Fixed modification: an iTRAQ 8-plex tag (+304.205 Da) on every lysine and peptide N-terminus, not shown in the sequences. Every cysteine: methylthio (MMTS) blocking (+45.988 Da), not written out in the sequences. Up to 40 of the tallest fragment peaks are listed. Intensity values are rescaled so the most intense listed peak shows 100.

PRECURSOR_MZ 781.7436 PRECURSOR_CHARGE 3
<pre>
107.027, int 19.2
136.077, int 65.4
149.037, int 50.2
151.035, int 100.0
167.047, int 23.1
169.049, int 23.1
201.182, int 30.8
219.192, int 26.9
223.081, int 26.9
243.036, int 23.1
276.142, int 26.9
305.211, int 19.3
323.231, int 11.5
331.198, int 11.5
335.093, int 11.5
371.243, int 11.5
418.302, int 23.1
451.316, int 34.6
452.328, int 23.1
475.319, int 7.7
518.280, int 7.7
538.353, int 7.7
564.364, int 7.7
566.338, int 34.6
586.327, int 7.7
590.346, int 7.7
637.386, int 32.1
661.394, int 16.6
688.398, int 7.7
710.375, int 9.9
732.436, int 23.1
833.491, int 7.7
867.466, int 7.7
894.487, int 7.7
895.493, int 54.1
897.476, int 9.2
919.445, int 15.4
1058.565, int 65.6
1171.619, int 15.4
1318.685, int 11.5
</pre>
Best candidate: LQDAYYIFQEMADK (prob. 0.99)
Error: +0.5 ppm | Share of listed intensity explained: 42% | Bonds covered: 11 of 13 | Protein: Coatomer subunit epsilon (COPE, O14579) | Neutral mass: 2342.209 Da | Residues the ladder does not order: Q2-D3, E10-M11
Assigned peaks: 1058.565 is b6; 136.077 is imm. Y; 895.493 is b5; 451.316 is y1; 566.338 is y2; 637.386 is y3; 418.302 is b1; 732.436 is b4; 661.394 is b3; 1171.619 is b7; 1318.685 is b8; 897.476 is y5

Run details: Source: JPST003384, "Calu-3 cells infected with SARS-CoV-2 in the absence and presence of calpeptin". The analysed material came from Homo sapiens. Sample conditions: strain: Calu-3; material: cells. Proteins were digested with trypsin. The experiment used TripleTOF 5600 as its mass spectrometer.